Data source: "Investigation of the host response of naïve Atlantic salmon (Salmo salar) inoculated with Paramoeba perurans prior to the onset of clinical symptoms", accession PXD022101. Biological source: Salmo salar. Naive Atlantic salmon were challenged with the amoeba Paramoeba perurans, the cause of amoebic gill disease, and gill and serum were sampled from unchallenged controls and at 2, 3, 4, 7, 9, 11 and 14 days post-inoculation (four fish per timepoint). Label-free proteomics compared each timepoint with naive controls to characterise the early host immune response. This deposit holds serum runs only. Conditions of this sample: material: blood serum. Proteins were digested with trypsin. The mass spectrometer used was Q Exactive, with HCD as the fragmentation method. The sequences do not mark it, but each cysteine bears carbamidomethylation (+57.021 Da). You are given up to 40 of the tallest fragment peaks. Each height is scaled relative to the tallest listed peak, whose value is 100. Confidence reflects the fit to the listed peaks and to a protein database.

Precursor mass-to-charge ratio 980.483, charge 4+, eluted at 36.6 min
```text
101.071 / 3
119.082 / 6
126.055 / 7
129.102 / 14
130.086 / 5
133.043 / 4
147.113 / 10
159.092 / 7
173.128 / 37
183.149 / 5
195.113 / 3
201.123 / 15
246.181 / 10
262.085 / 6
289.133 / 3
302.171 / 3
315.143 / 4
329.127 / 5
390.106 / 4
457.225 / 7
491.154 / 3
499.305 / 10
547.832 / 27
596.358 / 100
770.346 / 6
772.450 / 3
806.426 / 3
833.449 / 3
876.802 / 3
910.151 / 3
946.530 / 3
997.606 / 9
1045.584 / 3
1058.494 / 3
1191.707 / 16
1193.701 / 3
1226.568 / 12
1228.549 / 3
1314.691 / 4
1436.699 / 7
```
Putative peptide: TVTCNDGEWQTPLPACKPQGVICDPPPKVENAIVK (confidence 0.90)
Modified residues: only the fixed ones; Chemical formula: C170H272N46O54S3; Bond coverage: 10 of 34; Protein match: Complement factor H (LOC106595673, A0ABM3CBC1); Residues: 558-592; Residues the ladder does not order: T1-V2, C4-Q10, T11-L13, P14-D24, P27-K28, V29-I33
Assigned peaks: {"y11^2": 596.358, "a2": 173.128, "y10^2": 547.832, "y11": 1191.707, "b2": 201.123, "y1-18": 129.102, "y1": 147.113, "y2": 246.181, "y9^2": 499.305, "y9": 997.606, "internal-PACK": 457.225, "W immonium": 159.092, "internal-TC": 262.085, "internal-PAC": 329.127, "y1-17": 130.086, "C(cam) immonium": 133.043, "internal-CND": 390.106, "internal-WQ": 315.143, "internal-TCND": 491.154, "internal-CK": 289.133, "y22^3": 806.426, "internal-PP": 195.113, "b3": 302.171, "y7": 772.450, "y25^3": 910.151, "Q immonium": 101.071}